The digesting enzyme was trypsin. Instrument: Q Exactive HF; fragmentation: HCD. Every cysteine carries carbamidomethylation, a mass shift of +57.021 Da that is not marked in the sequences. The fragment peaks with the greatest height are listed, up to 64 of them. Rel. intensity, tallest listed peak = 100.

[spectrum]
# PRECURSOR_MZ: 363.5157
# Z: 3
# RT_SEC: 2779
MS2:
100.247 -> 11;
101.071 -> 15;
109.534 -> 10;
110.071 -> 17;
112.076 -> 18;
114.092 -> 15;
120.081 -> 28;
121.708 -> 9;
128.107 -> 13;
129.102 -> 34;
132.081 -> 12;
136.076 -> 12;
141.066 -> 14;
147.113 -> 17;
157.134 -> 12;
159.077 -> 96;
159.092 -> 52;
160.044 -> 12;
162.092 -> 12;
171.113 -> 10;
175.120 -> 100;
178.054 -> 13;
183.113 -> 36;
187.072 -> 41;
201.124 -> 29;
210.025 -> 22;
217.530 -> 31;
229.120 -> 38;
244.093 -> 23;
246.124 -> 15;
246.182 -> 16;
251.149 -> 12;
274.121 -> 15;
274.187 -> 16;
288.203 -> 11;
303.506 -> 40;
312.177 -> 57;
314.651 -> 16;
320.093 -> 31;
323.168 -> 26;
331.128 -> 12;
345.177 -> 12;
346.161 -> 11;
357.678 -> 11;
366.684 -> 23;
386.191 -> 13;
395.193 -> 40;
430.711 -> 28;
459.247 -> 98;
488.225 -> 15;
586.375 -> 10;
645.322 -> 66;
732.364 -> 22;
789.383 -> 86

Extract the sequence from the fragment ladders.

From precursor m/z 363.5157 and charge 3+, the neutral mass comes to 1087.525 Da.

Beginning at water plus a proton (19.018), read the y ions from the C-terminus:
y1 175.120: +156.102 = R
y2 312.177: +137.057 = H
y3 459.247: +147.070 = F
y4 645.322: +186.075 = W
y5 732.364: +87.042 = S
y6 789.383: +57.019 = G
Subtracting the last y ion from MH+: 299.15 = a gap that fits L/I + W (order open)

The steps fix <299.15>GSWFHR, where a mass stands for residues that they leave open.

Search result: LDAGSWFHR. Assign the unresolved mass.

Gap 299.15 -> LDA (299.148)
The peptide's calculated mass is 1087.520 Da.

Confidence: 99%
Peak labels: 175.120 is y1 | 459.247 is y3 | 159.077 is internal DA-28 | 789.383 is y6 | 645.322 is y4 | 312.177 is y2 | 159.092 is imm. W | 187.072 is internal DA | 395.193 is y6^2 | 229.120 is b2 | 201.124 is a2 | 120.081 is imm. F | 430.711 is y7^2 | 323.168 is y4^2 | 366.684 is y5^2 | 244.093 is internal DAG | 732.364 is y5 | 110.071 is imm. H | 314.651 is y4-17^2 | 488.225 is y8^2 | 274.121 is internal SW | 246.124 is internal SW-28 | 386.191 is y6-18^2 | 331.128 is internal DAGS | 357.678 is y5-18^2